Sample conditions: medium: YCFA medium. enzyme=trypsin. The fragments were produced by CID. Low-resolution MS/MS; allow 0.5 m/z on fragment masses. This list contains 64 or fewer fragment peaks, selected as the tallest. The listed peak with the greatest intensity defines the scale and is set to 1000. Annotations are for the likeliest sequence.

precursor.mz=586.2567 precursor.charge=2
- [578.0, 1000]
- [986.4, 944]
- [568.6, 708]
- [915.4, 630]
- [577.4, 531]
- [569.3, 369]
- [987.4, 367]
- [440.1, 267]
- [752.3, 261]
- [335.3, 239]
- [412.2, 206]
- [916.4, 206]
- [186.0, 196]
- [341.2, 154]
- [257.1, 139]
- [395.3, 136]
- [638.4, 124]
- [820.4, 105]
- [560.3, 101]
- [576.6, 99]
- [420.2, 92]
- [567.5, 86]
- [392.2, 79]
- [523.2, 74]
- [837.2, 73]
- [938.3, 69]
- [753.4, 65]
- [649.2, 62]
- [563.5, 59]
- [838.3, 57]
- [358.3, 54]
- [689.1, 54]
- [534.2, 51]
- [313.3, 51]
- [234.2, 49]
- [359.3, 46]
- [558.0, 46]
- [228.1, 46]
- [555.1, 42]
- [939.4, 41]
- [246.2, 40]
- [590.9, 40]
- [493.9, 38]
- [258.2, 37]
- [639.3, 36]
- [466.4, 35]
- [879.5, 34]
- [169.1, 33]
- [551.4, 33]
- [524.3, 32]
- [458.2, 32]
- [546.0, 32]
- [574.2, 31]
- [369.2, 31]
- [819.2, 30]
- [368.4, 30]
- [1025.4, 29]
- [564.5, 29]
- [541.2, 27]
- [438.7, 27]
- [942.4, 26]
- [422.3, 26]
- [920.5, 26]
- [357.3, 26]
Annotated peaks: 169.1 [b2-NH3]; 186.0 [b2]; 234.2 [y2]; 257.1 [b3]; 335.3 [y3]; 392.2 [a4]; 420.2 [b4]; 458.2 [y8^2]; 466.4 [y4]; 523.2 [y5]; 524.3 [y5+i]; 534.2 [b5]; 577.4 [p-H2O^2]; 638.4 [y6]; 639.3 [y6+i]; 649.2 [b6]; 752.3 [y7]; 753.4 [y7+i]; 819.2 [b8-H2O]; 820.4 [b8-NH3]; 915.4 [y8]; 916.4 [y8+i]; 938.3 [b9]; 939.4 [b9+i]; 986.4 [y9]; 987.4 [y9+i]; 1025.4 [b10]
Suggested sequence: GQAYNDGMTSK
Confidence: almost certain
Modifications: none; Monoisotopic mass: 1170.4975 Da; Error: +1.1 ppm; Intensity explained: 52%; Bond coverage: 9 of 10; From protein: Putative aldouronate transport system substrate-binding protein (SAMN02745229_03075, A0A1M6B2Y1); Protein's organism: Butyrivibrio fibrisolvens; Order taken from the database: G1-Q2